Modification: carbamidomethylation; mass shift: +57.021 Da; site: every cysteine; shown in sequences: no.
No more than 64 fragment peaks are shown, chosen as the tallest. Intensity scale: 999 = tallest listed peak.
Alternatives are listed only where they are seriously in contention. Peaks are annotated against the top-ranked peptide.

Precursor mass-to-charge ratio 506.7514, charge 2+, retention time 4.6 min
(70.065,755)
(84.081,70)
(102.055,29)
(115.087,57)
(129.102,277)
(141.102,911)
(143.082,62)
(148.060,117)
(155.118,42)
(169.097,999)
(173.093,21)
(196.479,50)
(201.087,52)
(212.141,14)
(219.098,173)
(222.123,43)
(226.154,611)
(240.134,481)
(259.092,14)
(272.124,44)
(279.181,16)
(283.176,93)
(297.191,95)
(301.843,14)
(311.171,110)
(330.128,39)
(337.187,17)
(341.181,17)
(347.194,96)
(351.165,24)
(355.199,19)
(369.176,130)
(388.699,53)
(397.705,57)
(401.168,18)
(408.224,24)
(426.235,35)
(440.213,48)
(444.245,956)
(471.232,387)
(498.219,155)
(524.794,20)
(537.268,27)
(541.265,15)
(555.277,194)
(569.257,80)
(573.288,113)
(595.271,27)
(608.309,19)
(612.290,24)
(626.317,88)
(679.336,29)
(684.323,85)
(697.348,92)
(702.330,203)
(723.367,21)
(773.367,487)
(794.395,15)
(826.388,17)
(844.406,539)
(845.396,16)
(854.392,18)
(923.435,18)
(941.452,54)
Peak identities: 148.060 [y1] | 219.098 [y2] | 347.194 [y3] | 444.245 [y4] | 573.288 [y5] | 702.330 [y6] | 773.367 [y7] | 844.406 [y8] | 941.452 [y9] | 471.232 [y9++] | 169.097 [b2] | 240.134 [b3] | 311.171 [b4] | 440.213 [b5] | 569.257 [b6] | 397.705 [b8++] | 201.087 [y2-H2O] | 426.235 [y4-H2O] | 555.277 [y5-H2O] | 684.323 [y6-H2O] | 826.388 [y8-H2O] | 222.123 [b3-H2O] | 388.699 [b8-H2O++] | 141.102 [a2] | 212.141 [a3] | 283.176 [a4] | 541.265 [a6] | 115.087 [AA-CO internal] | 143.082 [AA internal] | 226.154 [PK internal] | 259.092 [EE internal] | 272.124 [AAE internal] | 297.191 [PKA internal] | 330.128 [AEE internal] | 337.187 [EPK-H2O internal] | 355.199 [EPK internal] | 369.176 [PAAE internal] | 401.168 [AAEE internal] | 498.219 [PAAEE internal] | 595.271 [PAAEEP internal] | 70.065 [P immonium] | 84.081 [K-NH3 immonium] | 102.055 [E immonium]
Peptide candidates: {"APAAEEPKAE": "firm"}
Mods: none
Calculated mass: 1011.4873 Da
Error: +0.9 ppm
Matched intensity: 91%
Bond coverage: 9 of 9
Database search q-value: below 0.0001
Source protein: 14-3-3 domain-containing protein (SMACR_00625, A0A8S8ZRF9)
Location: 253-262
Stretches of unproven order: none

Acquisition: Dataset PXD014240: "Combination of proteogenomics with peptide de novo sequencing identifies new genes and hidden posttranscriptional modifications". The sample material stems from Sordaria macrospora. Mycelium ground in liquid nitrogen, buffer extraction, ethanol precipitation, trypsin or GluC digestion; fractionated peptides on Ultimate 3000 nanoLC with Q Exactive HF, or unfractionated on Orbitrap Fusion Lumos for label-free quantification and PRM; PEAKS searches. Conditions of this sample: strain: R19027 (wild type); genotype: wild type; genome: PRJNA391581; material: mycelium; time: 7 days; medium: BMM liquid medium; method: trypsin digestion, pH 8. Digest: trypsin.